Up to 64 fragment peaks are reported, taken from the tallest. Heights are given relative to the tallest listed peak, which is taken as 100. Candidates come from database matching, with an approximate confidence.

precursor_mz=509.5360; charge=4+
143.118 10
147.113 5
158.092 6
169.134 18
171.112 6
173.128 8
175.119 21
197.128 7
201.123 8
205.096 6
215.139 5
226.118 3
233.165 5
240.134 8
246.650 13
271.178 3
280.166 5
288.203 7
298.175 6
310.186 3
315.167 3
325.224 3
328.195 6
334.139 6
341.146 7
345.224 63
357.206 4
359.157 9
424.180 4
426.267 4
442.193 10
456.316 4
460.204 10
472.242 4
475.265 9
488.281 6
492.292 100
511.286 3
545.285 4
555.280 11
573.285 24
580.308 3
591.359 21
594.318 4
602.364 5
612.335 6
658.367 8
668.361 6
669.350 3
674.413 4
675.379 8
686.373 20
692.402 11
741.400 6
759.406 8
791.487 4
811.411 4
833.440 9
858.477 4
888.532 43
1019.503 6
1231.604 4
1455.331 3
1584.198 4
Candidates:
#1 DDKTLLFGEKPVTVFGIR	high
Modifications: none
Elemental formula: C94H151N23O27
Precursor mass error: -0.0 ppm
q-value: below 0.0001
Observed mass: 2034.115 Da
Assignments:
143.118 10 internal GI-CO
147.113 5 unassigned
158.092 6 y1-NH3
169.134 18 internal PV-CO
171.112 6 internal GI
173.128 8 internal VT-CO
175.119 21 y1
197.128 7 internal PV
201.123 8 internal VT
205.096 6 internal FG
215.139 5 internal TL
226.118 3 unassigned
233.165 5 unassigned
240.134 8 unassigned
246.650 13 y4(2+)
271.178 3 y2-NH3
280.166 5 internal PVT-H2O
288.203 7 y2
298.175 6 internal PVT
310.186 3 unassigned
315.167 3 internal GEK
325.224 3 internal KPV
328.195 6 y3-NH3
334.139 6 internal FGE
341.146 7 b3-H2O
345.224 63 y3
357.206 4 unassigned
359.157 9 b3
424.180 4 unassigned
426.267 4 unassigned
442.193 10 b4-H2O
456.316 4 internal KTLL
460.204 10 b4
472.242 4 unassigned
475.265 9 y4-NH3
488.281 6 y13(3+)
492.292 100 y4
511.286 3 unassigned
545.285 4 unassigned
555.280 11 b5-H2O
573.285 24 b5
580.308 3 unassigned
591.359 21 y5
594.318 4 unassigned
602.364 5 y16(3+)
612.335 6 unassigned
658.367 8 unassigned
668.361 6 b6-H2O
669.350 3 b6-NH3
674.413 4 unassigned
675.379 8 y12(2+)
686.373 20 b6
692.402 11 y6
741.400 6 unassigned
759.406 8 unassigned
791.487 4 y7
811.411 4 unassigned
833.440 9 b7
858.477 4 unassigned
888.532 43 y8
1019.503 6 b9
1231.604 4 unassigned
1455.331 3 unassigned
1584.198 4 unassigned

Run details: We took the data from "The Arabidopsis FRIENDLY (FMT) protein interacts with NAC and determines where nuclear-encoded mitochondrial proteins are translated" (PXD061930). Species: Arabidopsis thaliana. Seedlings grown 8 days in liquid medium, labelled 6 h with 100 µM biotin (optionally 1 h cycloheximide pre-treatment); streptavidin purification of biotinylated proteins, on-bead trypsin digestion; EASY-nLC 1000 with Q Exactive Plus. Sample conditions: material: seedlings; time: 8 days growth, 6 h biotin labelling; medium: liquid medium; extract: streptavidin-purified biotinylated proteins, on-bead trypsin digest. Peptides were generated by digestion with trypsin. Recorded on Q Exactive Plus.